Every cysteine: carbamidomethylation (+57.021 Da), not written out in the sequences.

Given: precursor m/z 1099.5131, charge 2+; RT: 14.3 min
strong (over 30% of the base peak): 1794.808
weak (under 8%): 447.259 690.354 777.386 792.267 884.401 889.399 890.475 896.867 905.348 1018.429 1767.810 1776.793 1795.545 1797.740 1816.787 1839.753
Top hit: SQSTSDSLTQEVATFPDQEK, probability 60% / something unlisted, probability 40%
Labelled peaks: 889.399 is b9-H2O; 1018.429 is b10-NH3; 1776.793 is b17-H2O; 1794.808 is b17

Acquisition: The sample analysed here came from Homo sapiens. The peptides result from digestion with trypsin. MS/MS on timsTOF Pro, fragmentation by CID.